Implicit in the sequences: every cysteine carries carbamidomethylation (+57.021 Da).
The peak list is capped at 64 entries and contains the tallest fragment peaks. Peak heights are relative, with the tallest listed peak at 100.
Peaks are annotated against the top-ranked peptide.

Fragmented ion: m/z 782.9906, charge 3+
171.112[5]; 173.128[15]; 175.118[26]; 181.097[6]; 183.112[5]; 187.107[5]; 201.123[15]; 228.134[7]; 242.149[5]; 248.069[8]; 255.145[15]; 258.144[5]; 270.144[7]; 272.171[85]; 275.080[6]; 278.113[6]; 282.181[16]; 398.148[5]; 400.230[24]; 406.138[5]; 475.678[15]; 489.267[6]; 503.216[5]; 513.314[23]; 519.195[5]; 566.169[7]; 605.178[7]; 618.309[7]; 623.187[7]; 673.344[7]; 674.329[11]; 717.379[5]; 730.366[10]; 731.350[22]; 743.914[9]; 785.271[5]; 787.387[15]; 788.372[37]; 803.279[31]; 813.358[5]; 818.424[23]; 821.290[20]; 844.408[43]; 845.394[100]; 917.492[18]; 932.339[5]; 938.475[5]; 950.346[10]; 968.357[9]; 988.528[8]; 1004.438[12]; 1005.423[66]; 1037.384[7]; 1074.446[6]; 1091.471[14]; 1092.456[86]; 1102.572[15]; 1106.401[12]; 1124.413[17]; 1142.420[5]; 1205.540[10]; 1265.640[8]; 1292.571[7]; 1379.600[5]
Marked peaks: none
Candidate sequences: unidentified

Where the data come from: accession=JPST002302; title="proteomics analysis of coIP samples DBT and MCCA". The material is from Mus musculus. Recorded for this sample: treatment: anti-MCCA antibody pull-down. The protease here was trypsin. Precursors were fragmented using HCD; instrument: Q Exactive.